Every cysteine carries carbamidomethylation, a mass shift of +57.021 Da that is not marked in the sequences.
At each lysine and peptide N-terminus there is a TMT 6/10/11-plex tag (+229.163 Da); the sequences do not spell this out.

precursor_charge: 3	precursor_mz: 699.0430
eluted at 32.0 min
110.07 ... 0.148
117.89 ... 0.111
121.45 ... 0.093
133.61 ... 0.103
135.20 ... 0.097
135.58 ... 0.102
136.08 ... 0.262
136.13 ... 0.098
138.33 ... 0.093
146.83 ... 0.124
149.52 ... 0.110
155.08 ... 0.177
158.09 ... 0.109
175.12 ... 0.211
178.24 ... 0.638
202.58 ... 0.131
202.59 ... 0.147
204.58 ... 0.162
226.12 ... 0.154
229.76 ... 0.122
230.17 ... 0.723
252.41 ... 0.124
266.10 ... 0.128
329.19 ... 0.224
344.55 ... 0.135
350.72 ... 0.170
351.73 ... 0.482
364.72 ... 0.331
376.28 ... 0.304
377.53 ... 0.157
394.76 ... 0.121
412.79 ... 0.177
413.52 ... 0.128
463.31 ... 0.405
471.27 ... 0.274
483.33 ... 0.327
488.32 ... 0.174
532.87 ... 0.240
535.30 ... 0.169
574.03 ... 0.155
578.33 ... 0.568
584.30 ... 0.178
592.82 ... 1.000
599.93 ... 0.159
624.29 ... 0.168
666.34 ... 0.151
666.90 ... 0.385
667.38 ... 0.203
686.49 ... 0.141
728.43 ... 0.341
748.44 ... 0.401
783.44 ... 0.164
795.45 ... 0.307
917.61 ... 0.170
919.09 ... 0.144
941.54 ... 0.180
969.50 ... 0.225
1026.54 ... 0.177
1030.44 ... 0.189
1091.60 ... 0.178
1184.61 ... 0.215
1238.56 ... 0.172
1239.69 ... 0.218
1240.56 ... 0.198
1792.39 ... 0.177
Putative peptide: RAAAEVNQDYGLDSK (confident, 99%)
Modifications: only the fixed ones | Bond coverage: 8 of 14 | Protein's organism: Felis catus | Neutral mass: 2094.107 Da | Stretches of unproven order: R1-E5, V6-N7, G11-L12
Assignments: 592.82 b9^2; 230.17 intact tag; 578.33 y3; 463.31 y2; 748.44 y5; 728.43 b5; 364.72 b5^2; 376.28 y1; 471.27 b7^2; 136.08 immonium Y; 941.54 b7; 584.30 b9-NH3^2; 1026.54 y7; 535.30 b8^2

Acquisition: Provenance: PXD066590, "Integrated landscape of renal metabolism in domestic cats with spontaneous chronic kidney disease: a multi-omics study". The sample was taken from Felis catus. Digestion: trypsin. Spectra from Orbitrap Fusion Lumos.